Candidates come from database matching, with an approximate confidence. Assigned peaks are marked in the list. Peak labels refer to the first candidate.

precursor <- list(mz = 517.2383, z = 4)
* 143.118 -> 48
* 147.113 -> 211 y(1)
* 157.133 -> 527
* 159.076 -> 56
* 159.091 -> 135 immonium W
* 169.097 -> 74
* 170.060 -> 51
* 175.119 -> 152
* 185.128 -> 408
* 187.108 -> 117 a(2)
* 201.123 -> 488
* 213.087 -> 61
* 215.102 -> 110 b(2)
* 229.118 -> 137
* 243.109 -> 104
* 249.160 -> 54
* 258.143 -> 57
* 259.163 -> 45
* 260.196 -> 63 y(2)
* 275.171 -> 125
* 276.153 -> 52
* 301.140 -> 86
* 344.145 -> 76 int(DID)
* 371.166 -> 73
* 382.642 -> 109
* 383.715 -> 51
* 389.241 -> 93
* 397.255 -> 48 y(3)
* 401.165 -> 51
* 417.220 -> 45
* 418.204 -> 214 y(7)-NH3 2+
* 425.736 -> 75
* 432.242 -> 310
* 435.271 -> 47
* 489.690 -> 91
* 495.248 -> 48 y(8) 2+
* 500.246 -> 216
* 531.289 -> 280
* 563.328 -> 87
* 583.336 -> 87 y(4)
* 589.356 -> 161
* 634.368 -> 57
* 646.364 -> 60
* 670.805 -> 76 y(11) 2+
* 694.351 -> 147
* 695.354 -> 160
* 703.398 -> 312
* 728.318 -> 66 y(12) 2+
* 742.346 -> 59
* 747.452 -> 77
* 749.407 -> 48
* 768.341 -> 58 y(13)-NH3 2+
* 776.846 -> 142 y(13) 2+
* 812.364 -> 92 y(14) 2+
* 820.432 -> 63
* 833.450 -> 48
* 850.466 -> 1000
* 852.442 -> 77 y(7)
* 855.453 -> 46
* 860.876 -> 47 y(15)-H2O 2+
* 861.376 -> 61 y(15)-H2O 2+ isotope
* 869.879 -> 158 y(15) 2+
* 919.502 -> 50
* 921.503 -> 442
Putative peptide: VDIDAPDVDVHGPDWHLK + a calcium ion in place of two protons (+37.947 Da) (site open)
Posterior probability: 90%
Lower-ranked matches: n/a
Source protein: Neuroblast differentiation-associated protein AHNAK (AHNAK, Q09666) | Protein's organism: Homo sapiens | Neutral mass: 2064.924 Da

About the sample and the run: Organisms in this study: Homo sapiens and Mus musculus. Proteins were proteolysed with trypsin. What were the spectra measured on? Q Exactive.